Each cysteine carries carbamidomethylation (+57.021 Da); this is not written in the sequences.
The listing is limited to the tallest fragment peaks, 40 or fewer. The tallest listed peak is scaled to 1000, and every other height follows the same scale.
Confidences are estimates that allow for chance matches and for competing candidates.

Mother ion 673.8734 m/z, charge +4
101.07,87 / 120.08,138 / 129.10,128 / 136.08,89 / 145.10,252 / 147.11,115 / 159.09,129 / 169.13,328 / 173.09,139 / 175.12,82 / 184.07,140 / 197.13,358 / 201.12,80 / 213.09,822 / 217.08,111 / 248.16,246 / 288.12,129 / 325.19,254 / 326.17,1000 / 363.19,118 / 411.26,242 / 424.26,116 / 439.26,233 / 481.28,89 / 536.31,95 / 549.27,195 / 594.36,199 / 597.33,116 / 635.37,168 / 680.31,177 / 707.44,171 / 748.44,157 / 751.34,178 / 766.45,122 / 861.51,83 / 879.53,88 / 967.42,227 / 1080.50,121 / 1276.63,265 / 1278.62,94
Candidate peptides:
* TAPVQVGLLVPDLIPVISEAMWDTK (99%)
Modifications: none
Theoretical neutral mass: 2691.4557 Da
Error: +3.3 ppm
Bonds covered: 12 of 24
Fragment matches: {"147.11": "y1", "248.16": "y2", "363.19": "y3", "549.27": "y4", "680.31": "y5", "751.34": "y6", "967.42": "y8", "1080.50": "y9", "1276.63": "y11", "173.09": "b2", "766.45": "b8", "879.53": "b9", "129.10": "y1-18", "748.44": "b8-18", "861.51": "b9-18", "145.10": "a2", "288.12": "internal SEA", "325.19": "internal PVQ", "326.17": "internal PDL", "424.26": "internal PVQV", "439.26": "internal PDLI", "481.28": "internal PVQVG", "536.31": "internal PDLIP", "594.36": "internal PVQVGL", "597.33": "internal PVISEA", "101.07": "imm. Q", "159.09": "imm. W"}

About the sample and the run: The sample derives from Neurospora crassa. Digestion of the proteins employed trypsin. Instrument used: Q Exactive.